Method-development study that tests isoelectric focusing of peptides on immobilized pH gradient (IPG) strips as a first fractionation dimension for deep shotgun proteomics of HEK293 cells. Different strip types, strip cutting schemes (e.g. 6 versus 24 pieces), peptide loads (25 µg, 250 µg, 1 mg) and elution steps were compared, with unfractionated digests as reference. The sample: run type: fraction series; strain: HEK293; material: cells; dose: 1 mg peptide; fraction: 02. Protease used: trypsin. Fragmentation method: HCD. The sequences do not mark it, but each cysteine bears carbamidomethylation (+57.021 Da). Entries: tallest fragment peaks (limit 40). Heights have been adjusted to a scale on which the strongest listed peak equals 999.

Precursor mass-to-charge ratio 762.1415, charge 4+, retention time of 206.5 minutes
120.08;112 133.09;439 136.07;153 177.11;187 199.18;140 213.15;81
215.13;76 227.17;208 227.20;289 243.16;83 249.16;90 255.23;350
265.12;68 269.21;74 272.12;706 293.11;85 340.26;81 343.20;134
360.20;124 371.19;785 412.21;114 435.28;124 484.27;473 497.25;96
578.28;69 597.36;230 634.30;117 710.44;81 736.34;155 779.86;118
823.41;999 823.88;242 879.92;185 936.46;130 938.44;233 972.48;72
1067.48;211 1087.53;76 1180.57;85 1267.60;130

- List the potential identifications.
  [+43.0058]-DLVILLYETALLSSGFSLEDPQTHANR
Match confidence: very strong, 99%

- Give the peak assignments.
  imm. F (120.08), imm. Y (136.07), IL-CO internal (199.18), IL internal (227.17), YE-CO internal (265.12), b2 (272.12), YE internal (293.11), ILL internal (340.26), a3 (343.20), y3 (360.20), b3 (371.19), y7++ (412.21), b4 (484.27), y4 (497.25), b5 (597.36), y11++ (634.30), b6 (710.44), y14++ (779.86), y7 (823.41), y16++ (879.92), y17++ (936.46), y8 (938.44), y9 (1067.48), y10 (1180.57), y11 (1267.60)

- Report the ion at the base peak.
  m/z 823.41 is due to y7, that is, the last 7 residues (PQTHANR), charge 1+.

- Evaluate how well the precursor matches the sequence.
  The calculated m/z equals 762.1436; accordingly, the error equals -2.8 ppm.

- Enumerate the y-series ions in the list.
  y3, y4, y7, y8, y9, y10, y11, y14, y16 and y17.